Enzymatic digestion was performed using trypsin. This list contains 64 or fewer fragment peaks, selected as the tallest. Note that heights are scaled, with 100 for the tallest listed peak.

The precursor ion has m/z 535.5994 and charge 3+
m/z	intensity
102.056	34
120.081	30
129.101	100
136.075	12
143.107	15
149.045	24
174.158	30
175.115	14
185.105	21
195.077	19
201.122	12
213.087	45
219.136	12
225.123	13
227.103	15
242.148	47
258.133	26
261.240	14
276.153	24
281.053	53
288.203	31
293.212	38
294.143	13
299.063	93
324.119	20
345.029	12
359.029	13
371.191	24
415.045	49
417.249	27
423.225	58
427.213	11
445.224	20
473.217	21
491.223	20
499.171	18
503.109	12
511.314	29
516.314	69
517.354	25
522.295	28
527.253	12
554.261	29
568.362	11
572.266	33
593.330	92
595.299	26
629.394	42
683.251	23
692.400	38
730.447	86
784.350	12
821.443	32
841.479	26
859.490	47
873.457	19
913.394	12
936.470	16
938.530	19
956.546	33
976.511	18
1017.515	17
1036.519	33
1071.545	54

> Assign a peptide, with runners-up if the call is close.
{"LQESNPDEVAVFEK": "almost certain, 99%"}

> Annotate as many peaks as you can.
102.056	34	imm(E)
120.081	30	imm(F)
129.101	100	none
136.075	12	none
143.107	15	none
149.045	24	none
174.158	30	none
175.115	14	none
185.105	21	none
195.077	19	none
201.122	12	none
213.087	45	none
219.136	12	none
225.123	13	b2-17
227.103	15	none
242.148	47	b2
258.133	26	none
261.240	14	none
276.153	24	y2
281.053	53	none
288.203	31	none
293.212	38	none
294.143	13	none
299.063	93	none
324.119	20	none
345.029	12	none
359.029	13	none
371.191	24	b3
415.045	49	none
417.249	27	internal VAVF
423.225	58	y3
427.213	11	none
445.224	20	none
473.217	21	none
491.223	20	none
499.171	18	none
503.109	12	none
511.314	29	none
516.314	69	none
517.354	25	none
522.295	28	y4
527.253	12	none
554.261	29	b5-18
568.362	11	none
572.266	33	b5
593.330	92	y5
595.299	26	none
629.394	42	none
683.251	23	none
692.400	38	y6
730.447	86	none
784.350	12	b7
821.443	32	y7
841.479	26	none
859.490	47	none
873.457	19	none
913.394	12	b8
936.470	16	y8
938.530	19	none
956.546	33	none
976.511	18	none
1017.515	17	none
1036.519	33	none
1071.545	54	none

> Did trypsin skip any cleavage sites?
No site was missed.